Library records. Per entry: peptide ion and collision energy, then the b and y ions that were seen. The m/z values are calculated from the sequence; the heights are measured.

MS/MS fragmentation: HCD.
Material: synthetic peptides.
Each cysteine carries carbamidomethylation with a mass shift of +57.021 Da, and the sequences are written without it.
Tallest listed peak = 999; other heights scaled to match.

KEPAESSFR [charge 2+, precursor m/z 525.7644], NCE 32
(922.4265, 130) [y8]
(793.3839, 999) [y7]
(696.3311, 120) [y6]
(625.2940, 80) [y5]
(496.2514, 90) [y4]
(409.2194, 20) [y3]
(397.1956, 300) [y7²⁺]
(258.1448, 50) [b2]
(175.1190, 20) [y1]

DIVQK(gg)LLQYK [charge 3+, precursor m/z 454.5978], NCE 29
(906.5407, 829) [y6]
(698.3832, 130) [b5]
(664.4028, 709) [y5]
(567.3375, 559) [y8²⁺]
(551.3188, 999) [y4]
(517.8033, 290) [y7²⁺]
(453.7740, 200) [y6²⁺]
(438.2347, 390) [y3]
(328.1867, 160) [b3]
(310.1761, 859) [y2]
(276.1630, 140) [y4²⁺]
(229.1183, 949) [b2]
(147.1128, 509) [y1]

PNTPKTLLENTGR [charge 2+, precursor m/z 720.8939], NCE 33
(1229.6848, 101) [y11]
(1128.6372, 999) [y10]
(1031.5844, 135) [y9]
(903.4894, 494) [y8]
(802.4418, 180) [y7]
(689.3577, 258) [y6]
(672.3675, 79) [y12²⁺]
(615.3461, 180) [y11²⁺]
(576.2736, 146) [y5]
(564.8222, 202) [y10²⁺]
(516.2958, 101) [y9²⁺]
(447.2310, 90) [y4]
(333.1881, 34) [y3]
(313.1506, 382) [b3]
(212.1030, 595) [b2]
(175.1190, 191) [y1]

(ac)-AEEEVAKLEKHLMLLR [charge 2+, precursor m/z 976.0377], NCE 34
(1776.9564, 10) [b15]
(1579.9353, 40) [y13]
(1550.7883, 20) [b13]
(1450.8927, 110) [y12]
(1419.7478, 20) [b12]
(1351.8242, 450) [y11]
(1280.7871, 320) [y10]
(1169.6049, 20) [b10]
(1152.6921, 559) [y9]
(1039.6082, 450) [y8]
(919.5139, 60) [y15²⁺]
(910.5655, 360) [y7]
(854.9926, 80) [y14²⁺]
(832.4398, 10) [b14²⁺]
(790.4713, 60) [y13²⁺]
(782.4705, 390) [y6]
(725.9500, 140) [y12²⁺]
(710.3776, 10) [b12²⁺]
(676.4158, 200) [y11²⁺]
(671.2883, 80) [b6]
(645.4116, 180) [y5]
(640.8972, 170) [y10²⁺]
(600.2512, 390) [b5]
(576.8497, 40) [y9²⁺]
(532.3276, 160) [y4]
(501.1827, 999) [b4]
(401.2871, 90) [y3]
(372.1401, 779) [b3]
(288.2030, 80) [y2]
(243.0975, 330) [b2]
(175.1190, 250) [y1]

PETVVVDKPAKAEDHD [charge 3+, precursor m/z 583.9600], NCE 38
(1323.6539, 80) [y12]
(1224.5854, 170) [y11]
(1125.5171, 240) [y10]
(1010.4902, 180) [y9]
(882.3952, 999) [y8]
(826.9099, 60) [y15²⁺]
(785.3424, 250) [y7]
(762.3887, 90) [y14²⁺]
(740.3825, 110) [b7]
(714.3053, 250) [y6]
(662.3306, 290) [y12²⁺]
(612.7964, 190) [y11²⁺]
(586.2103, 290) [y5]
(563.2622, 80) [y10²⁺]
(526.2871, 150) [b5]
(515.1732, 100) [y4]
(505.7487, 240) [y9²⁺]
(441.7012, 310) [y8²⁺]
(427.2187, 270) [b4]
(386.1306, 190) [y3]
(328.1503, 529) [b3]
(271.1037, 430) [y2]
(227.1026, 789) [b2]
(134.0448, 170) [y1]

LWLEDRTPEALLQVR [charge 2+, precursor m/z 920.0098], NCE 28
(1664.9006, 80) [b14]
(1565.8323, 50) [b13]
(1437.7737, 90) [b12]
(1324.6896, 100) [b11]
(1211.6055, 60) [b10]
(1140.5684, 140) [b9]
(1026.5942, 200) [y9]
(925.5466, 260) [y8]
(914.4730, 80) [b7]
(863.4678, 50) [y14²⁺]
(813.4254, 90) [b6]
(770.4281, 20) [y13²⁺]
(719.3904, 20) [b12²⁺]
(699.4512, 160) [y6]
(662.8484, 80) [b11²⁺]
(649.3647, 350) [y11²⁺]
(628.4141, 20) [y5]
(606.3064, 70) [b10²⁺]
(591.8513, 999) [y10²⁺]
(413.2547, 20) [b3]
(402.2459, 20) [y3]
(300.1707, 130) [b2]
(274.1874, 20) [y2]
(175.1190, 180) [y1]

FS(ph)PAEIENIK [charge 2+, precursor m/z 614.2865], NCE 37
(913.4989, 250) [y8]
(816.4462, 999) [y7]
(745.4091, 709) [y6]
(616.3665, 619) [y5]
(503.2824, 480) [y4]
(457.2531, 200) [y8²⁺]
(374.2398, 440) [y3]
(315.0740, 180) [b2]
(260.1969, 230) [y2]
(147.1128, 450) [y1]

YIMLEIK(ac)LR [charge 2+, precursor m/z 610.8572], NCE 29
(1057.6438, 40) [y8]
(944.5598, 999) [y7]
(813.5193, 440) [y6]
(700.4352, 450) [y5]
(650.3218, 20) [b5]
(571.3926, 220) [y4]
(521.2792, 20) [b4]
(472.7835, 40) [y7²⁺]
(458.3085, 110) [y3]
(408.1952, 120) [b3]
(407.2633, 20) [y6²⁺]
(288.2030, 40) [y2]
(277.1547, 480) [b2]
(175.1190, 40) [y1]

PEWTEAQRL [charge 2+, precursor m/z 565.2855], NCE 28
(1032.5109, 340) [y8]
(903.4683, 999) [y7]
(717.3890, 480) [y6]
(714.3093, 10) [b6]
(643.2722, 30) [b5]
(616.3413, 230) [y5]
(514.2296, 40) [b4]
(499.7382, 70) [b8²⁺]
(487.2987, 150) [y4]
(452.2378, 20) [y7²⁺]
(416.2616, 50) [y3]
(413.1819, 130) [b3]
(288.2030, 40) [y2]
(227.1026, 599) [b2]

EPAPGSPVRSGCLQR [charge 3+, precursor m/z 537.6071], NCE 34
(741.3857, 10) [y14²⁺]
(720.3458, 30) [y6]
(692.8593, 410) [y13²⁺]
(657.3408, 999) [y12²⁺]
(633.3137, 10) [y5]
(608.8144, 839) [y11²⁺]
(580.3036, 220) [y10²⁺]
(536.7877, 559) [y9²⁺]
(488.2613, 20) [y8²⁺]
(438.7271, 20) [y7²⁺]
(227.1026, 20) [b2]
(175.1190, 90) [y1]

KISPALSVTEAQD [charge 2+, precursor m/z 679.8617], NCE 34
(1097.6201, 302) [b11]
(1026.5830, 547) [b10]
(897.5404, 302) [b9]
(796.4927, 603) [b8]
(697.4243, 584) [b7]
(613.3430, 38) [b12²⁺]
(610.3923, 848) [b6]
(563.2308, 94) [y5]
(549.3137, 57) [b11²⁺]
(513.7951, 57) [b10²⁺]
(497.3082, 320) [b5]
(462.1831, 38) [y4]
(449.2738, 226) [b9²⁺]
(426.2711, 57) [b4]
(349.2158, 132) [b7²⁺]
(333.1405, 358) [y3]
(329.2183, 547) [b3]
(262.1034, 999) [y2]
(242.1863, 170) [b2]
(134.0448, 339) [y1]

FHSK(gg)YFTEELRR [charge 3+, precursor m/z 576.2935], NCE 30
(924.4363, 10) [b6]
(790.4024, 80) [y11²⁺]
(777.3679, 30) [b5]
(776.8808, 20) [b11²⁺]
(721.8730, 999) [y10²⁺]
(702.3893, 10) [y5]
(678.3569, 100) [y9²⁺]
(573.3467, 20) [y4]
(557.2880, 90) [y8²⁺]
(475.7563, 10) [y7²⁺]
(372.1666, 20) [b3]
(287.1770, 30) [y4²⁺]
(285.1346, 290) [b2]
(222.6557, 40) [y3²⁺]
(175.1190, 60) [y1]